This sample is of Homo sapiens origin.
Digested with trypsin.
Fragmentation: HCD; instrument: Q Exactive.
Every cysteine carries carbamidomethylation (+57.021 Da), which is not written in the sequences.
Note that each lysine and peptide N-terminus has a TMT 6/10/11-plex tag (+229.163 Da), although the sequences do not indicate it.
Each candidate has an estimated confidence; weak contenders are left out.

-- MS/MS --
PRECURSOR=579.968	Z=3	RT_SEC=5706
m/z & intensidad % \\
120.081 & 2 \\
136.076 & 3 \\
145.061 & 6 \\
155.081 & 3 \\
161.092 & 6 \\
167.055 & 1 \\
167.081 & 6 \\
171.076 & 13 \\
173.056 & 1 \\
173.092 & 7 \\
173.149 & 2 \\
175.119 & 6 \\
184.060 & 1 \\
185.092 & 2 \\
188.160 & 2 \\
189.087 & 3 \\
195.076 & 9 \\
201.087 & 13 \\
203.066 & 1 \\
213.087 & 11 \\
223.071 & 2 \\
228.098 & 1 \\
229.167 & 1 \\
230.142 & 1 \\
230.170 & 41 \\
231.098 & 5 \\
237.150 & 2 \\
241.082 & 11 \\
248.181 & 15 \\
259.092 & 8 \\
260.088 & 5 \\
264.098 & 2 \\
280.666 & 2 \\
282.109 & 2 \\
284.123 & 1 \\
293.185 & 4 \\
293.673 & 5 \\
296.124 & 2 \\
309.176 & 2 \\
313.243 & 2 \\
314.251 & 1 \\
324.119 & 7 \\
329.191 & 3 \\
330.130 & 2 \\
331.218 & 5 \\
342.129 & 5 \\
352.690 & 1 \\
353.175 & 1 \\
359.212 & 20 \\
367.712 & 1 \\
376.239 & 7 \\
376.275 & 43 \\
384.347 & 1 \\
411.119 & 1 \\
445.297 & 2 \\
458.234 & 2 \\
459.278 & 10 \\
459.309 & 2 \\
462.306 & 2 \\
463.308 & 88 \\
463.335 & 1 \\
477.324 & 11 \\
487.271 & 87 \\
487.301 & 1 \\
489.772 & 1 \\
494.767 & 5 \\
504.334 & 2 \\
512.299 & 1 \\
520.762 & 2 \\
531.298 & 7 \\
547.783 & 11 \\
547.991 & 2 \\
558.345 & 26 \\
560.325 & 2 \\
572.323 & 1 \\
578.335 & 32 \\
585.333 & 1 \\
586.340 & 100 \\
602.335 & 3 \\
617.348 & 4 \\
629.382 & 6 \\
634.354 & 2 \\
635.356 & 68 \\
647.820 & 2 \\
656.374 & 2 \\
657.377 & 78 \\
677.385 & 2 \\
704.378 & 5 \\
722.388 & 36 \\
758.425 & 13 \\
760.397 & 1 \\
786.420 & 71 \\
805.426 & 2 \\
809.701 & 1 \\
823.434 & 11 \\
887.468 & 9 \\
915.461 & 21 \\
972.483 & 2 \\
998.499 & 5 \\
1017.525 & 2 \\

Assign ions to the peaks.
y1 376.275, y2 463.308, y3 578.335, y4 635.356, y5 722.388, y6 823.434, b1 359.212, b2 487.271, b3 586.340, b4 657.377, b5 786.420, b6 915.461, y2-H2O 445.297, y3-H2O 560.325, y3-H2O++ 280.666, y4-H2O 617.348, y4-H2O++ 309.176, y5-H2O 704.378, y5-H2O++ 352.690, y6-H2O 805.426, b7-H2O 998.499, a1 331.218, a2 459.278, a3 558.345, a4 629.382, a5 758.425, a6 887.468, int SG 145.061, int TS-CO 161.092, int TS-H2O 171.076, int GD 173.056, int AE-CO 173.092, int TS 189.087, int AE 201.087, int DS 203.066, int ET-H2O 213.087, int ET 231.098, int EE-H2O 241.082, int EE 259.092, int SGD 260.088, int AEE 330.130, cleaved tag 230.170

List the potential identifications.
#1 EQVAEETSGDSK - 99%

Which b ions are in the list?
b1, b2, b3, b4, b5 and b6.

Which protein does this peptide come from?
Replication factor C subunit 1 (RFC1, P35251), residues 557 to 568.